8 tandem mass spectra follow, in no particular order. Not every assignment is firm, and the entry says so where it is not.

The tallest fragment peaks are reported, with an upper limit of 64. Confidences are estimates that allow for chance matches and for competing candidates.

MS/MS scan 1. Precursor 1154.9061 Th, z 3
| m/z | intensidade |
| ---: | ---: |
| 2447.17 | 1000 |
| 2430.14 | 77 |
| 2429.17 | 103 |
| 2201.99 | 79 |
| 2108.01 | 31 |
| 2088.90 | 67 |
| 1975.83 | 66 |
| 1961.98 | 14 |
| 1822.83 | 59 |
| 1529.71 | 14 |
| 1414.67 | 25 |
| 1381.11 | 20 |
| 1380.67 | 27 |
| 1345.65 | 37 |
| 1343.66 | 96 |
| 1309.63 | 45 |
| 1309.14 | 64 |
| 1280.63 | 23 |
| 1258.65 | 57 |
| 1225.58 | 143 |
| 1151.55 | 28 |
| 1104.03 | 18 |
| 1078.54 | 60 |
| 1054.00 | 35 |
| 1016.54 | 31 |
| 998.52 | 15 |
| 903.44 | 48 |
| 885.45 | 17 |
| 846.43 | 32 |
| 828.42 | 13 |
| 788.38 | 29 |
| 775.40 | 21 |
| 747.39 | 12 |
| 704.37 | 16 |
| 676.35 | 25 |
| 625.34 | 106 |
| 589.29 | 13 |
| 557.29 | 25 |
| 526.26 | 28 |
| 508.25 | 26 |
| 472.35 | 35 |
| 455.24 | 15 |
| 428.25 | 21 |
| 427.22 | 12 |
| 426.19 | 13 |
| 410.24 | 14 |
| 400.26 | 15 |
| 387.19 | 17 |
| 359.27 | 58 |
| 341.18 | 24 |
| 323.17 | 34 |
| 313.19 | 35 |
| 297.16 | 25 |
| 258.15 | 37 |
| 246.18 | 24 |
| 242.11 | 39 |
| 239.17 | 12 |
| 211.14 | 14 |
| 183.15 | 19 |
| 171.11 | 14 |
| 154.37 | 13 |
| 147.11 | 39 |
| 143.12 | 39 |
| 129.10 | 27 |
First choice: GLSGLEFAAGIPGSVGGAVYMNAGAHGSDMSEILVK
Confidence in the match: 99%
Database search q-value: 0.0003; Protein's organism: Bacillus subtilis; Neutral mass: 3461.696 Da
Annotated peaks:
mz,ion
129.10,y1-H2O
143.12,a2
147.11,y1
171.11,b2
183.15,int. IP-CO
211.14,int. IP
242.11,int. PGS
246.18,y2
258.15,b3
297.16,b4-H2O
313.19,int. AAGI
341.18,int. PGSV
359.27,y3
387.19,int. SGLE
400.26,a5
410.24,y7++
428.25,b5
472.35,y4
557.29,b6
704.37,b7
775.40,b8
828.42,b9-H2O
846.43,b9
885.45,b10-H2O
903.44,b10
998.52,b11-H2O
1016.54,b11
1054.00,y21++
1078.54,y10
1280.63,y26++
1309.14,y27++
1343.66,y13
1822.83,y17
2429.17,y25-H2O
2430.14,y25-NH3
2447.17,y25

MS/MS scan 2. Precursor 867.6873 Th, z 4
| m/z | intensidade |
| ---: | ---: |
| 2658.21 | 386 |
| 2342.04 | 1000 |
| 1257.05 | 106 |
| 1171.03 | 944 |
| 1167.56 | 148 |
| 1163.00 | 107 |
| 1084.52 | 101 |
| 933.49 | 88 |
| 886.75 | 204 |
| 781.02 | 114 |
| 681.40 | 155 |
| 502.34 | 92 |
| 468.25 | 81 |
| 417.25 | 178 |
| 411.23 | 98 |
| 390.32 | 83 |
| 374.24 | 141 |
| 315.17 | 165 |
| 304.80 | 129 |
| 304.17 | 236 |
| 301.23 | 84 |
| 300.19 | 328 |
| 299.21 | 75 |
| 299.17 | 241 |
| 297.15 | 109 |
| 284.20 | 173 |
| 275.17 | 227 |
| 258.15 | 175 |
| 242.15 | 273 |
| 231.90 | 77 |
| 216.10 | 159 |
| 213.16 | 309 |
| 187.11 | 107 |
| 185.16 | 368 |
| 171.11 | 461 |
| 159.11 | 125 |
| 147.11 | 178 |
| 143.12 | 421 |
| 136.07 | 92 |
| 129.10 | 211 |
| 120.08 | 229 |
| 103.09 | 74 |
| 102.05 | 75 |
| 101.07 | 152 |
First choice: LGIQSVIVFGIPEEKDDC[+71.0371]GTQAYHDHGIVQK
Confidence in the match: 90%
Protein's organism: Bacillus subtilis; Neutral mass: 3466.720 Da
Annotated peaks:
mz,ion
101.07,imm Q
102.05,imm E
120.08,imm F
129.10,y1-H2O
136.07,imm Y
143.12,a2
147.11,y1
159.11,int. SV-CO
171.11,b2
185.16,int. VI-CO
187.11,int. SV
213.16,int. VI
216.10,int. QS
242.15,int. IQ
258.15,y2-NH3
275.17,y2
284.20,b3
297.15,int. QSV-H2O
299.17,int. GIQ
300.19,int. SVI
304.17,int. VFG
315.17,int. QSV
374.24,y3
417.25,int. IVFG
681.40,y6
781.02,y20+++
886.75,y23+++
933.49,y8
1171.03,y20++
2658.21,y23

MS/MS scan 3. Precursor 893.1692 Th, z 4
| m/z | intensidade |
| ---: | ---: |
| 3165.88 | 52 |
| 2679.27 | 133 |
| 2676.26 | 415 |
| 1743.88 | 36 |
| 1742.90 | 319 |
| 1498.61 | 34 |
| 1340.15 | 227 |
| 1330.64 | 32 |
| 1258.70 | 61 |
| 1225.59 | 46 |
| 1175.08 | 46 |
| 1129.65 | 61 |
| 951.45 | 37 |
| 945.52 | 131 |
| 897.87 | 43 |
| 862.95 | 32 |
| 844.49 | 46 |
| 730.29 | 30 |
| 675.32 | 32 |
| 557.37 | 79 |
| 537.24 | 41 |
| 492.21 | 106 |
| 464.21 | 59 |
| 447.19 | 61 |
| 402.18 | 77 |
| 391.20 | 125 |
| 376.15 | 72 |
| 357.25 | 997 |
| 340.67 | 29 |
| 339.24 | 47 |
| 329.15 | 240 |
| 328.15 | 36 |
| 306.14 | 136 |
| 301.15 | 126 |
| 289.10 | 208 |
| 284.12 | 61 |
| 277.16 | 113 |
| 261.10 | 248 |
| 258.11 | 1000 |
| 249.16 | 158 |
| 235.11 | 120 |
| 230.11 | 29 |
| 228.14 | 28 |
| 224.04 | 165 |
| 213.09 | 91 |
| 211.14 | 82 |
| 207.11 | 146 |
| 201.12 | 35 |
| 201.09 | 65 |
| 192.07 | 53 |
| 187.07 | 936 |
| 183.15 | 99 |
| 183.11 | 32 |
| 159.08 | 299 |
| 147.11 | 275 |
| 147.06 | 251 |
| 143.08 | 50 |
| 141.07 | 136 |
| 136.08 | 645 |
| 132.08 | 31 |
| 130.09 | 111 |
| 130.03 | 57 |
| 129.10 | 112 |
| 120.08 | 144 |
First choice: GEAAYLNC[+71.0371]PMTEEEFDRFHEALTSAETVPLK
Confidence in the match: 90%
Protein's organism: Bacillus subtilis; Neutral mass: 3568.648 Da
Annotated peaks:
mz,ion
120.08,imm F
129.10,y1-H2O
130.09,y1-NH3
136.08,imm Y
143.08,int. AA
147.11,y1
159.08,a2
183.11,int. TV-H2O
183.15,int. PL-CO
187.07,b2
201.09,int. EA
201.12,int. TV
207.11,int. AY-CO
211.14,int. PL
228.14,int. LN
230.11,a3
235.11,int. AY
249.16,int. YL-CO
258.11,b3
261.10,int. NC[+71.0371]-CO
277.16,int. YL
289.10,int. NC[+71.0371]
301.15,a4
306.14,int. AAY
329.15,b4
339.24,y3-H2O
357.25,y3
391.20,int. YLN
402.18,int. LNC[+71.0371]
464.21,a5
492.21,b5
557.37,y5
945.52,y9
1129.65,y11
1258.70,y12
1330.64,y23-NH3++

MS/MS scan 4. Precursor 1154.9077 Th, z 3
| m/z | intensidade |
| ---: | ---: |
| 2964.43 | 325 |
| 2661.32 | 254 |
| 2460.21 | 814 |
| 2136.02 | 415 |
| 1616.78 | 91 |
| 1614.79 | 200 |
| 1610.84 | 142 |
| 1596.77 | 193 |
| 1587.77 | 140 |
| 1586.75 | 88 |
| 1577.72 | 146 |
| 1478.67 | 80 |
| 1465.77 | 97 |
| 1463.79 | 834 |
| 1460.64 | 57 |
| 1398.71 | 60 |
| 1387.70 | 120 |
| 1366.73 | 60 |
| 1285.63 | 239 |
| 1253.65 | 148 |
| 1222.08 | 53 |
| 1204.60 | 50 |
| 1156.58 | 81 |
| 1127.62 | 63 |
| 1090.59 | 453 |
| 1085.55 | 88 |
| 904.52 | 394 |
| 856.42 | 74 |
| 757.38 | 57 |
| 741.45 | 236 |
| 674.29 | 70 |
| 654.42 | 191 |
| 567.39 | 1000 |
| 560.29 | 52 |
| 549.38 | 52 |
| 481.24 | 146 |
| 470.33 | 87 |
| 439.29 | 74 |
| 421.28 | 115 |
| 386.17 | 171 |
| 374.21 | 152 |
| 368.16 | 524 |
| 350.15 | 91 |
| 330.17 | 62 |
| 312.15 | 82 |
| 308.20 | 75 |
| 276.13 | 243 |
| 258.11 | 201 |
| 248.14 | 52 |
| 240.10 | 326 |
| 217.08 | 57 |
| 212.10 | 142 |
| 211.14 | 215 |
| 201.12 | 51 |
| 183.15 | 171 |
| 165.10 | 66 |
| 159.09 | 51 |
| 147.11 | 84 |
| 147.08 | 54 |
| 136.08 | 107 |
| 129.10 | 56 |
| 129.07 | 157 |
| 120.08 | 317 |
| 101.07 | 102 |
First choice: EQQLC[+71.0371]EEYDRIVFQFPLYWYSSPPLLK
Confidence in the match: 90%
Protein's organism: Bacillus subtilis; Neutral mass: 3461.701 Da
Annotated peaks:
mz,ion
101.07,imm Q
120.08,imm F
129.10,y1-H2O
136.08,imm Y
147.11,y1
159.09,imm W
183.15,int. PL-CO
211.14,int. PL
240.10,b2-H2O
248.14,int. FQ-CO
258.11,b2
276.13,int. FQ
308.20,int. PPL
350.15,int. YW
368.16,b3-H2O
374.21,int. PLY
386.17,b3
421.28,int. PPLL
470.33,y4
481.24,b4-H2O
560.29,int. PLYW
567.39,y5
654.42,y6
674.29,b10-H2O++
741.45,y7
904.52,y8
1090.59,y9
1127.62,y18++
1253.65,y10
1366.73,y11
1460.64,b11-H2O
1463.79,y12
1478.67,b11
1577.72,b12
1610.84,y13
2964.43,y23

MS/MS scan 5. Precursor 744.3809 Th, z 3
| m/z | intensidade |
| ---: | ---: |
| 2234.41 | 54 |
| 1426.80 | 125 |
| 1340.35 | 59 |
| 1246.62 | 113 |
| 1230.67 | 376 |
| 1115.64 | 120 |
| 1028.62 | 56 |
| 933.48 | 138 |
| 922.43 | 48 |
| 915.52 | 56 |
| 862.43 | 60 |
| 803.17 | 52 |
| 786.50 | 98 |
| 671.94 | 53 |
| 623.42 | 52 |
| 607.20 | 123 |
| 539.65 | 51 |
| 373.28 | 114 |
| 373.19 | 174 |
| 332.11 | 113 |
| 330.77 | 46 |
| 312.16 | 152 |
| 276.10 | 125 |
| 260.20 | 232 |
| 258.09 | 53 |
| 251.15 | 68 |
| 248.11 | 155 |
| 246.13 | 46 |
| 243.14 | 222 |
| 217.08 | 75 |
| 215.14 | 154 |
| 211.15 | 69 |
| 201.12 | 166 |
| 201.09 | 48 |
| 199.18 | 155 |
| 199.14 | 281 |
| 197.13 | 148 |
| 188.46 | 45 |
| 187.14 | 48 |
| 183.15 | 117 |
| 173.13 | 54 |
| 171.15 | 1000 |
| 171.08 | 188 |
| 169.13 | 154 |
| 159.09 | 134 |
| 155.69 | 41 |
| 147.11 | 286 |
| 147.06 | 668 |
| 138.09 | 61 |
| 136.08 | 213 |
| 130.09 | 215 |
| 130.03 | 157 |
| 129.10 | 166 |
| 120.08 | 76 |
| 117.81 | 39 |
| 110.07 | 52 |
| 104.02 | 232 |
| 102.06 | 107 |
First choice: VVC[+71.0371]TTDDPVDSLEYHLLLK
Confidence in the match: 90%
Protein's organism: Bacillus subtilis; Neutral mass: 2230.121 Da
Annotated peaks:
mz,ion
102.06,imm E
110.07,imm H
129.10,y1-H2O
130.09,y1-NH3
136.08,imm Y
147.11,y1
169.13,int. PV-CO
171.15,a2
173.13,int. SL-CO
187.14,y3++
197.13,int. PV
199.14,b2
201.12,int. SL
215.14,int. LE-CO
217.08,int. TD
243.14,int. LE
248.11,int. C[+71.0371]T-CO
251.15,int. HL
258.09,int. C[+71.0371]T-H2O
260.20,y2
276.10,int. C[+71.0371]T
312.16,int. DPV
332.11,int. TDD
373.19,b3
373.28,y3
623.42,y5
786.50,y6
915.52,y7
1028.62,y8
1115.64,y9
1230.67,y10
1426.80,y12

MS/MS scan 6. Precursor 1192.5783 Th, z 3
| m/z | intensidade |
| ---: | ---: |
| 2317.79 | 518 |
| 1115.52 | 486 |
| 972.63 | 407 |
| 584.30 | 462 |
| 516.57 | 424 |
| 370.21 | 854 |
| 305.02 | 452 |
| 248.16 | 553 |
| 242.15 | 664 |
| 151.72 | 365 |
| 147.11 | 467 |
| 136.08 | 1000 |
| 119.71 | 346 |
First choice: LQQVDLENALITSDNIYFAQNALDM[Oxidation]GADTFTK
Confidence in the match: 60%
Neutral mass: 3574.713 Da
Annotated peaks:
mz,ion
136.08,imm Y
147.11,y1
242.15,b2
248.16,y2
370.21,b3
584.30,b5

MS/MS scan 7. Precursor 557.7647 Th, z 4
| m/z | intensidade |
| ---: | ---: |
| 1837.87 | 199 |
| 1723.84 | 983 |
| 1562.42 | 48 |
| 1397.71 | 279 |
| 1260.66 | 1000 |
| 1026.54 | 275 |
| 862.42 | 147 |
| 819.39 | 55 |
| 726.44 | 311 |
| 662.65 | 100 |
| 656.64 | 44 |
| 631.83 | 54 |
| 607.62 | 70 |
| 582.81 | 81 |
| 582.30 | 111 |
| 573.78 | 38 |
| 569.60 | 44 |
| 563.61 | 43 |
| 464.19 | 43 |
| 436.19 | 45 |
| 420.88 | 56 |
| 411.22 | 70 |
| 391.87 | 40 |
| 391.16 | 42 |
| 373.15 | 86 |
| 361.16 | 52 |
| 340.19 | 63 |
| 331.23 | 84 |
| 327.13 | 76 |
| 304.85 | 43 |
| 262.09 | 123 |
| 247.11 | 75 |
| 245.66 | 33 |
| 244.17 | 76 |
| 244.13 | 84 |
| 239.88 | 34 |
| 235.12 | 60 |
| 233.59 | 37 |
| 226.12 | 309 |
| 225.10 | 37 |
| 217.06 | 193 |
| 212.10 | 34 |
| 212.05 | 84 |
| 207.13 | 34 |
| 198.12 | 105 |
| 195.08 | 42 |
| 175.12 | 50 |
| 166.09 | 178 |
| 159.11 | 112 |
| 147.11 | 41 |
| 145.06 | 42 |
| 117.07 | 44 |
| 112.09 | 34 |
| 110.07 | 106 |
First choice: GSVM[Oxidation]NPNDHPHGGGEGRAPIGR
Confidence in the match: 90%
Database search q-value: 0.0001; Protein's organism: Bacillus subtilis; Neutral mass: 2227.030 Da
Annotated peaks:
mz,ion
110.07,imm H
112.09,imm R-NH3
117.07,a2
145.06,b2
175.12,y1
212.10,int. NP
226.12,b3-H2O
235.12,int. HP
244.13,b3
247.11,int. VM[Oxidation]
262.09,int. M[Oxidation]N
327.13,int. PND
373.15,b4-H2O
391.16,b4
420.88,y13+++
464.19,int. PNDH
573.78,y12-NH3++
582.30,y12++
726.44,y7
862.42,y17++
1026.54,y11
1260.66,y13
1397.71,y14
1723.84,y17
1837.87,y18

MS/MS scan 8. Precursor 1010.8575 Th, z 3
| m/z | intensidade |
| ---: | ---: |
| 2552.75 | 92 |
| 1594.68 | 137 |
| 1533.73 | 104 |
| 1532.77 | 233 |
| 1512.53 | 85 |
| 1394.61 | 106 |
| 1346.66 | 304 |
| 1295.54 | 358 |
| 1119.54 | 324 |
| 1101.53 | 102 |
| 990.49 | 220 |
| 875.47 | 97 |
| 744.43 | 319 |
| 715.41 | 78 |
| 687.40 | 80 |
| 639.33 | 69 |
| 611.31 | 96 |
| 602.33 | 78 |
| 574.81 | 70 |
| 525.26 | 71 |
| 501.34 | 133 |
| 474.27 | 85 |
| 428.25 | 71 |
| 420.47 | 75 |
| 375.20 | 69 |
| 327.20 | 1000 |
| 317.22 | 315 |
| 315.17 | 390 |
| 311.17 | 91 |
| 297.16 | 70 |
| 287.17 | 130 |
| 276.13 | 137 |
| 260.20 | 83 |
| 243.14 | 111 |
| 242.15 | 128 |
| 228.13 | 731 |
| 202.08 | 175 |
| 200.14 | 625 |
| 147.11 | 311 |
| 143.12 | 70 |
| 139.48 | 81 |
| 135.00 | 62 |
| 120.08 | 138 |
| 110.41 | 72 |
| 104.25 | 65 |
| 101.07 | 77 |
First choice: NLVFQIGANATQQISVNIEDMGADALGIK
Confidence in the match: 99%
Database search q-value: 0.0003; Protein's organism: Bacillus subtilis; Neutral mass: 3029.551 Da
Annotated peaks:
mz,ion
101.07,imm Q
120.08,imm F
147.11,y1
200.14,a2
228.13,b2
242.15,int. QI
243.14,int. IE
260.20,y2
276.13,int. FQ
317.22,y3
327.20,b3
375.20,int. VFQ
428.25,int. QISV
474.27,b4
501.34,y5
602.33,b5
687.40,y7
715.41,b6
744.43,y8
875.47,y9
990.49,y10
1101.53,y11-H2O
1119.54,y11
1346.66,y13
1532.77,y15

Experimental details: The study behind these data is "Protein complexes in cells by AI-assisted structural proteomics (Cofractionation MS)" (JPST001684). Sample: Bacillus subtilis subsp. subtilis str. 168. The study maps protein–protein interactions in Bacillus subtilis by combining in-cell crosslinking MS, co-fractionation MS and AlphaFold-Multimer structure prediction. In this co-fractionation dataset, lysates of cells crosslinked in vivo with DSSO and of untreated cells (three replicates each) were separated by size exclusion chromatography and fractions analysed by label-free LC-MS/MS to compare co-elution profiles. The protein sample was treated with trypsin for digestion. Tandem mass spectra were obtained on Q Exactive.